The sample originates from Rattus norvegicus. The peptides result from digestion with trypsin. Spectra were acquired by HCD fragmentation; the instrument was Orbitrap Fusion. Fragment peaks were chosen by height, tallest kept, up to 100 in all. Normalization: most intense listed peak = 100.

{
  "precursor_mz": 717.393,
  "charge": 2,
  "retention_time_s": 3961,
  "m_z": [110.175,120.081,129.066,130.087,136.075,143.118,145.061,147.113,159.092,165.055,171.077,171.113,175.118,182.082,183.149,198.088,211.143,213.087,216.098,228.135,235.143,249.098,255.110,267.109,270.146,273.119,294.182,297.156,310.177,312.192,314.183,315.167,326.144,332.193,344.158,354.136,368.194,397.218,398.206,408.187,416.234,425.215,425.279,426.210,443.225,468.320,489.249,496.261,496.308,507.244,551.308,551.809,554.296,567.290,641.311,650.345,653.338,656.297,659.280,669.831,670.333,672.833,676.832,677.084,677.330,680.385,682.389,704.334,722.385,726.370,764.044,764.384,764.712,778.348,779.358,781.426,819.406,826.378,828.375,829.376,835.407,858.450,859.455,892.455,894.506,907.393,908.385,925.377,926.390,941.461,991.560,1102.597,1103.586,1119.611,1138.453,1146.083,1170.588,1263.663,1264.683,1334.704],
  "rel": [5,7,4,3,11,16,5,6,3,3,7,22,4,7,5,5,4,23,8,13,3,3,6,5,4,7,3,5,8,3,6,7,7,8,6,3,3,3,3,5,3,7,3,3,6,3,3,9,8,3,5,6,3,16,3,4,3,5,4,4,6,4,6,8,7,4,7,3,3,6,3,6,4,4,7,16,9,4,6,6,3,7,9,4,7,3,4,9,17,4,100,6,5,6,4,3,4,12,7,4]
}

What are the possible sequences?
  VAGSQPITIAWYK: 0.99

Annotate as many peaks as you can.
147.11  y1
310.18  y2
496.26  y3
567.29  y4
680.39  y5
781.43  y6
894.51  y7
991.56  y8
1119.61  y9
1263.66  y11
1334.70  y12
171.11  b2
228.14  b3
315.17  b4
443.23  b5
130.09  y1-NH3
1102.60  y9-NH3
551.31  y9-H2O^2+
551.81  y9-NH3^2+
297.16  b4-H2O
425.22  b5-H2O
143.12  a2
129.07  internal AG
145.06  internal GS
183.15  internal PI-CO
198.09  internal SQ-H2O
211.14  internal PI
216.10  internal SQ
255.11  internal GSQ-H2O
273.12  internal GSQ
294.18  internal PIT-H2O
312.19  internal PIT
344.16  internal AGSQ
425.28  internal PITI
682.39  internal PITIAW
136.08  Imm-Y
159.09  Imm-W

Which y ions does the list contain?
y1, y2, y3, y4, y5, y6, y7, y8, y9, y11 and y12.

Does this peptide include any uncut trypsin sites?
None.

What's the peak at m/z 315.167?
Assignment for m/z 315.167: b4, i.e. the first 4 residues (VAGS), charge 1+.